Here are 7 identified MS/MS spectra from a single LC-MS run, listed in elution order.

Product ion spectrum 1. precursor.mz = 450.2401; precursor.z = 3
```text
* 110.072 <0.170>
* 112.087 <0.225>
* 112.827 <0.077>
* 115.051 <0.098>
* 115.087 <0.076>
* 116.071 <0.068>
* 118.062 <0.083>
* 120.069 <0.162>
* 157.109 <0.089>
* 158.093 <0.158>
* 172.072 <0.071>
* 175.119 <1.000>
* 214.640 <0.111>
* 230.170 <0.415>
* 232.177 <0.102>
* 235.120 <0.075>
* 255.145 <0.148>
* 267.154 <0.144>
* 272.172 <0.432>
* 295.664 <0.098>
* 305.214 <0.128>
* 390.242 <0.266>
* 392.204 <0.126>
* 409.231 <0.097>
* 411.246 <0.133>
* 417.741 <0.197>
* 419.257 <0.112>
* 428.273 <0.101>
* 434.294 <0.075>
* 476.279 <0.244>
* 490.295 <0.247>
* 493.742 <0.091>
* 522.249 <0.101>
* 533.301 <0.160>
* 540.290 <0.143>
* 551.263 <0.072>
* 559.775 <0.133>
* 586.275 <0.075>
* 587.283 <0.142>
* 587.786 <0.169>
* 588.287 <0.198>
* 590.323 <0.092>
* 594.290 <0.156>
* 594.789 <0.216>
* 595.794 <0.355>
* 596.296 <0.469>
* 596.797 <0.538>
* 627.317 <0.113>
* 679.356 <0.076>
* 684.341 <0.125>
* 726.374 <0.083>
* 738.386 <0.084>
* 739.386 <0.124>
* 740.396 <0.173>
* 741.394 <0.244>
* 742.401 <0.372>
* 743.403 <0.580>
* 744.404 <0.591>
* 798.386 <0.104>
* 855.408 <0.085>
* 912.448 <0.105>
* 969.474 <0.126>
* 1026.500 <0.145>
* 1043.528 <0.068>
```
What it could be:
- (tmtpro)-GGGGGGGSERPR isolated at M+1 [99%]
Modifications: a TMTpro tag on the N-terminus | Chemical formula: C47[13C]7H91N19[15N]2O19 | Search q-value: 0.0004 | Measured neutral mass: 1347.698 Da (M+1 peak) | Residues whose order the peaks leave open: G6-E9
Ion assignments: y1 175.119; y2 272.172; b3 476.279; imm. R-NH3 112.087; b4 533.301; y1-NH3 158.093; y2-NH3 255.145; y4-NH3 540.290; y3-NH3 411.246; intact tag 305.214; y6-NH3 684.341; y5-NH3 627.317; b2 419.257; y3++ 214.640; y8-NH3 798.386; y3 428.273; b5 590.323; y11++ 493.742; y1-H2O 157.109; y9-NH3 855.408; GGG internal 172.072

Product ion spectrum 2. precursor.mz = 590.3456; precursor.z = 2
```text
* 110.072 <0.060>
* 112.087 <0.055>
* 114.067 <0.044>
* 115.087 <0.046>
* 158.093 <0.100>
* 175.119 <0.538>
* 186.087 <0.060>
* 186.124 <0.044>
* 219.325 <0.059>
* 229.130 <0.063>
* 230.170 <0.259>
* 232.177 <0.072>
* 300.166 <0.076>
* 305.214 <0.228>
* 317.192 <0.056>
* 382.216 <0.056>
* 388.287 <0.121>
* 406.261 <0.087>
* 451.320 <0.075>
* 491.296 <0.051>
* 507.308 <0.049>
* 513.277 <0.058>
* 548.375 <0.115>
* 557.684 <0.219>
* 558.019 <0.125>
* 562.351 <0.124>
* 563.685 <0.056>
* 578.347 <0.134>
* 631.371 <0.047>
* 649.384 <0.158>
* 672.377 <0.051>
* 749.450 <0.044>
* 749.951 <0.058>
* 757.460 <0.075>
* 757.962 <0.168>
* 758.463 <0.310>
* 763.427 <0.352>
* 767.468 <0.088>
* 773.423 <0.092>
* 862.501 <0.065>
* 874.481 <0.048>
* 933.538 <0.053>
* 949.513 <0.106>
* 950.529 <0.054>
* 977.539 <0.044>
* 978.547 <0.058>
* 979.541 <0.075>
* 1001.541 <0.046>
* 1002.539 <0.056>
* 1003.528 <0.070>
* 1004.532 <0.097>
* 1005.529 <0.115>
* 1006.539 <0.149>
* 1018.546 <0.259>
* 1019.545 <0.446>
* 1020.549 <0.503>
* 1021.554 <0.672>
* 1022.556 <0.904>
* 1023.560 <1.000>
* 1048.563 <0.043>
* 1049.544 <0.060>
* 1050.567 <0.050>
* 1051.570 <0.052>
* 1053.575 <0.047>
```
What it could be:
- (tmtpro)-TTAANVAAR isolated at M+1 [99%]
Modifications: a TMTpro tag on the N-terminus | Chemical formula: C43[13C]7H88N14[15N]2O16 | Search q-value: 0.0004 | Measured neutral mass: 1178.677 Da (M+1 peak) | Residues whose order the peaks leave open: none
Ion assignments: y1 175.119; b5 763.427; intact tag 305.214; b4 649.384; b3 578.347; y1-NH3 158.093; y8 773.423; b1 406.261; y3-NH3 300.166; b6 862.501; y2-NH3 229.130; y5-NH3 513.277; y3 317.192; imm. R-NH3 112.087; b7 933.538; y7 672.377; b2 507.308; b4-H2O 631.371

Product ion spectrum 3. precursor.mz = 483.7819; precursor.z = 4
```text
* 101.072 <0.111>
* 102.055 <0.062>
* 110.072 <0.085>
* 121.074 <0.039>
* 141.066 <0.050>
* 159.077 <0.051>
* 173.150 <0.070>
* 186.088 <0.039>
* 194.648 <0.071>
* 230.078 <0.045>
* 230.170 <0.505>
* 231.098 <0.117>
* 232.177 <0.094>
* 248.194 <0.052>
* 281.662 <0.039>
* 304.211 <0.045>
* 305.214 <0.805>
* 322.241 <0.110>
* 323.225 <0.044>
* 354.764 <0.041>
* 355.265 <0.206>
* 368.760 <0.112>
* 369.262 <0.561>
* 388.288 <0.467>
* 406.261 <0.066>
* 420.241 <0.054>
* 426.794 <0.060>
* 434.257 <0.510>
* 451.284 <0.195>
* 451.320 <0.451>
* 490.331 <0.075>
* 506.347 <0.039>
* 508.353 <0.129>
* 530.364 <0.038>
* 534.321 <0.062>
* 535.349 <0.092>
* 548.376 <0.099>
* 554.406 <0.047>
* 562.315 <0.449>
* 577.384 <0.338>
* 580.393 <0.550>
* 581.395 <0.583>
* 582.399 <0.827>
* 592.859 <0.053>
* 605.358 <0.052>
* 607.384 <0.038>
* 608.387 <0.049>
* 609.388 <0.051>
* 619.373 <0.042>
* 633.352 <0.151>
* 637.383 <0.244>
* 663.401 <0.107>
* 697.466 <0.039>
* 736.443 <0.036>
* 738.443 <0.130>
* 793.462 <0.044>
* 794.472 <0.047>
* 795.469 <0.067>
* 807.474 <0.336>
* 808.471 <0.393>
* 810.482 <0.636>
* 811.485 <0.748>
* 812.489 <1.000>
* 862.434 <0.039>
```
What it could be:
- (tmtpro)-EQANDK(tmtpro)GEK(tmtpro) isolated at M+1 [99%]
Modifications: a TMTpro tag on the N-terminus, a TMTpro tag on K6 and a TMTpro tag on K9 | Chemical formula: C64[13C]21H142N16[15N]6O27 | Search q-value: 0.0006 | Measured neutral mass: 1931.098 Da (M+1 peak) | Residues whose order the peaks leave open: G7-E8
Ion assignments: intact tag 305.214; b1 434.257; y1 451.320; b2 562.315; y3 637.383; b3 633.352; imm. Q 101.072; y4++ 535.349; a1 406.261; a2 534.321; imm. E 102.055; y5++ 592.859; a3 605.358; y3-H2O 619.373

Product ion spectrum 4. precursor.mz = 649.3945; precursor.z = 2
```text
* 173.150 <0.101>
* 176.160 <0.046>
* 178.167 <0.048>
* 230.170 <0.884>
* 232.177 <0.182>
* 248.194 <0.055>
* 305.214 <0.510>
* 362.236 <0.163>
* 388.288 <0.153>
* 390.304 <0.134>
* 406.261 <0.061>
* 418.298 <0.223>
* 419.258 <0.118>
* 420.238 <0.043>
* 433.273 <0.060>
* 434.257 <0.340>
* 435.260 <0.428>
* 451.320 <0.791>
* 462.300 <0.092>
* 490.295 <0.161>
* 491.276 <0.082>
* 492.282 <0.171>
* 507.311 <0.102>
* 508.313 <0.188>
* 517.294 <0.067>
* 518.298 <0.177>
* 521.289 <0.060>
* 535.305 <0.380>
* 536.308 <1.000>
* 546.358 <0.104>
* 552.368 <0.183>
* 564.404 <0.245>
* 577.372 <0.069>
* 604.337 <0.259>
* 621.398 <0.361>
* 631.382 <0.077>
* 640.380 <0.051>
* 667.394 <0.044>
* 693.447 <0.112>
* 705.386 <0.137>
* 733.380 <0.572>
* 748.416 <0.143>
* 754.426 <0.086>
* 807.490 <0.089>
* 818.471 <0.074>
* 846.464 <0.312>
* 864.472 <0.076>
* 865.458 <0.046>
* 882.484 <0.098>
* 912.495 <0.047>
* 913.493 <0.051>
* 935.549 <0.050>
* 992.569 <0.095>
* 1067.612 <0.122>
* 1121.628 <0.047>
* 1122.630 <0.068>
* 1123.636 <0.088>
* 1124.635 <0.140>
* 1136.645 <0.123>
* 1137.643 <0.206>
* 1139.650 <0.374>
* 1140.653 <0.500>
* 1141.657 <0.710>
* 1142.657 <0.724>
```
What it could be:
- (tmtpro)-GGANEIK(tmtpro) isolated at M+1 [99%]
Modifications: a TMTpro tag on the N-terminus and a TMTpro tag on K7 | Chemical formula: C44[13C]14H99N11[15N]4O17 | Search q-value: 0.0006 | Measured neutral mass: 1296.774 Da (M+1 peak) | Residues whose order the peaks leave open: none
Ion assignments: y1 451.320; b5 733.380; intact tag 305.214; b6 846.464; b4 604.337; y2 564.404; b1 362.236; b3 490.295; a5 705.386; b2 419.258; y3 693.447; a3 462.300; y4 807.490; a6 818.471; precursor-NH3++ 640.380; y6 935.549

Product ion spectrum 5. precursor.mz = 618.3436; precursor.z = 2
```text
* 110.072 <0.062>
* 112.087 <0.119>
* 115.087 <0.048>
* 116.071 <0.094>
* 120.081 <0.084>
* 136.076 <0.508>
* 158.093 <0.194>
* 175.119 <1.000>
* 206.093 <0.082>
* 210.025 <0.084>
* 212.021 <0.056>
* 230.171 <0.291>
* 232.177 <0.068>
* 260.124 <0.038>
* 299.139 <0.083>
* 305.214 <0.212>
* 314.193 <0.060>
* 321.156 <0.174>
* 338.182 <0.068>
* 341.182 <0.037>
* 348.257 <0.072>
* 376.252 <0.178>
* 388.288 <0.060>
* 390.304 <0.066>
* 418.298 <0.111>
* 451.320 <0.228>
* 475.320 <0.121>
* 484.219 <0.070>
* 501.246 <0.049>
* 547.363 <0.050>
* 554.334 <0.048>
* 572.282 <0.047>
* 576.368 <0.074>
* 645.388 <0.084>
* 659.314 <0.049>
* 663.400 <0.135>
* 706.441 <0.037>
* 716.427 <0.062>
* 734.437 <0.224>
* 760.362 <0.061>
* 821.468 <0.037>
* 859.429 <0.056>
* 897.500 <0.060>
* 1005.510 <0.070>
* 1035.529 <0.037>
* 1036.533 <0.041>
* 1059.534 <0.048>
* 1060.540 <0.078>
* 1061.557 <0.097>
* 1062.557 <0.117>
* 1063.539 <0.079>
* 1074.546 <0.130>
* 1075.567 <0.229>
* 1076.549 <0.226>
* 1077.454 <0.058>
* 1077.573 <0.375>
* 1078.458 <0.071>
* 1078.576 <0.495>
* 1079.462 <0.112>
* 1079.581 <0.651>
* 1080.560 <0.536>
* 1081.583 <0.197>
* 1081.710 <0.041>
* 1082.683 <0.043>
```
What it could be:
- (tmtpro)-AVTSAYYR isolated at M+1 [99%]
Modifications: a TMTpro tag on the N-terminus | Chemical formula: C50[13C]7H88N12[15N]2O16 | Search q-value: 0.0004 | Measured neutral mass: 1234.673 Da (M+1 peak) | Residues whose order the peaks leave open: none
Ion assignments: y1 175.119; imm. Y 136.076; b5 734.437; intact tag 305.214; y1-NH3 158.093; b1 376.252; y2-NH3 321.156; b4 663.400; b2 475.320; imm. R-NH3 112.087; b4-H2O 645.388; b3 576.368; a1 348.257; y3-NH3 484.219; y2 338.182; b5-H2O 716.427; y6 760.362; b6 897.500; y7 859.429; y3 501.246; y5 659.314; y4 572.282; TSA internal 260.124; a5 706.441

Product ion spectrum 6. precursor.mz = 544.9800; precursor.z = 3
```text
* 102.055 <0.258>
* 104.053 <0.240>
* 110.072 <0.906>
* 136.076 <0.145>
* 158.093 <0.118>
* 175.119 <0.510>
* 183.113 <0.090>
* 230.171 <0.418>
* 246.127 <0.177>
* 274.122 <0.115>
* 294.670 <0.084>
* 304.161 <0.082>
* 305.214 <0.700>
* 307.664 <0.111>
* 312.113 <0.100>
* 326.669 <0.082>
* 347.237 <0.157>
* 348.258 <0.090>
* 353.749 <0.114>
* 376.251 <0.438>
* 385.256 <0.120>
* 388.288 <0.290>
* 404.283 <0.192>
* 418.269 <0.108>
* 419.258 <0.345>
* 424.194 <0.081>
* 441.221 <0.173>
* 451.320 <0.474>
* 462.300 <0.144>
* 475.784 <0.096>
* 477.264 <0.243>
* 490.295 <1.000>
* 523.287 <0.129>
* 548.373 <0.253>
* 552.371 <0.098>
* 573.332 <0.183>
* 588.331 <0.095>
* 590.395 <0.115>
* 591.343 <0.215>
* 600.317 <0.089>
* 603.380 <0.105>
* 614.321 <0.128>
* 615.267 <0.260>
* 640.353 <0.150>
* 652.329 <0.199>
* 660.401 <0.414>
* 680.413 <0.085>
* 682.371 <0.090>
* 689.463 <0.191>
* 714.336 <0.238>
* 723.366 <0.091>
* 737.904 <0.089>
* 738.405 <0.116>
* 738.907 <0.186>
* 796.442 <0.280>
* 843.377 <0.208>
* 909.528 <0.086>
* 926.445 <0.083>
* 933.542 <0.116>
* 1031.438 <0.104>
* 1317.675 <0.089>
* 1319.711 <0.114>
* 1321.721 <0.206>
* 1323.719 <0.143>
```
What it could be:
- (tmtpro)-VYDDEVRK(tmtpro) isolated at M+1 [85%]
Modifications: a TMTpro tag on the N-terminus and a TMTpro tag on K8 | Chemical formula: C60[13C]14H120N14[15N]4O22 | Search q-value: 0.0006 | Measured neutral mass: 1631.918 Da (M+1 peak) | Residues whose order the peaks leave open: Y2-D3, V6-R7
Ion assignments: intact tag 305.214; y1 451.320; imm. E 102.055; b1 404.283; y3-NH3 689.463; imm. Y 136.076; y5-NH3 933.542; y2-NH3 590.395; y3++ 353.749; y4++ 418.269; y5++ 475.784; b3 682.371; b5 926.445

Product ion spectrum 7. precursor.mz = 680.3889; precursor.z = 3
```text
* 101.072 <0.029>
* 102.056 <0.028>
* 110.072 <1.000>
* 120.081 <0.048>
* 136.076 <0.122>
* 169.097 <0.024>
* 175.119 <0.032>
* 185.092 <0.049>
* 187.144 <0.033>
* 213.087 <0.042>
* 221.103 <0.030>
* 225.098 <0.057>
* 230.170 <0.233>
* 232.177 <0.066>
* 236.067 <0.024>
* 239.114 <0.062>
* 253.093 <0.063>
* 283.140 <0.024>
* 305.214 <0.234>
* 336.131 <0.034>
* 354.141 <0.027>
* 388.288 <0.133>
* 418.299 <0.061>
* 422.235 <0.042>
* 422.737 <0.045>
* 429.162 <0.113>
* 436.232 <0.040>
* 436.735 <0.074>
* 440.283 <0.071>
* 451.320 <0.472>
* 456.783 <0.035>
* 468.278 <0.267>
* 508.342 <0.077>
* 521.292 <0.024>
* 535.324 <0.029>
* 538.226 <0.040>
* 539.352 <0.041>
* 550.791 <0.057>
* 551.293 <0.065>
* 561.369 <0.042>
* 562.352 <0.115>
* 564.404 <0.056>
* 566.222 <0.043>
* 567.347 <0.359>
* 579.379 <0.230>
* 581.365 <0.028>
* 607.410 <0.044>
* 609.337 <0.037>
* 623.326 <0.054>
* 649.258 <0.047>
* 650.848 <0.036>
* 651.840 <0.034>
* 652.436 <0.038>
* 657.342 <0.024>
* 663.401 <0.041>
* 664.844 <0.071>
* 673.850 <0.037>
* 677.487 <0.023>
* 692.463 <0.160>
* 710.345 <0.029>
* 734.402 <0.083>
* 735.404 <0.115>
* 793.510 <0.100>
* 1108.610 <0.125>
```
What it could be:
- (tmtpro)-YVLPSEDHTIQK(tmtpro) isolated at M+1 [99%]
Modifications: a TMTpro tag on the N-terminus and a TMTpro tag on K12 | Chemical formula: C80[13C]14H150N18[15N]4O27 | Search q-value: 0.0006 | Measured neutral mass: 2038.145 Da (M+1 peak) | Residues whose order the peaks leave open: L3-H8
Ion assignments: imm. H 110.072; y1 451.320; b2 567.347; b1 468.278; intact tag 305.214; y2 579.379; y3 692.463; imm. Y 136.076; y2-NH3 562.352; PSED internal 429.162; y4 793.510; a1 440.283; b9-H2O++ 664.844; DH internal 253.093; HT internal 239.114; DH-CO internal 225.098; b8++ 623.326; PS internal 185.092; PSEDH internal 566.222; y2-H2O 561.369; a2 539.352; a3 652.436; b9++ 673.850; y5-H2O++ 456.783; DHT-H2O internal 336.131; HT-H2O internal 221.103; imm. Q 101.072; imm. E 102.056; DHT internal 354.141

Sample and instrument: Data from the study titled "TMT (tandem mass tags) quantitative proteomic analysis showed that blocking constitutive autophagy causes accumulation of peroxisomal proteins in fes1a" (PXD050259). The sample was obtained from Arabidopsis thaliana. The study asks how autophagy contributes to acquired thermotolerance in Arabidopsis lacking the HSP70 co-chaperone FES1a. atg7 and atg7 fes1a seedlings were heat-acclimated, exposed to lethal heat stress and allowed to recover for 24 h, with unstressed seedlings as controls, in three biological replicates. Proteomes were compared by TMT quantitative proteomics. Nine-day-old seedlings were lysed in SDT buffer, digested with trypsin by FASP, and 100 µg peptides per sample were TMT-labelled. The pooled peptides were fractionated and analysed by LC-MS/MS on a Q Exactive HF. Recorded for this sample: material: seedlings; medium: MS solid medium. The protease here was trypsin. Fragmentation: HCD; instrument: Q Exactive HF.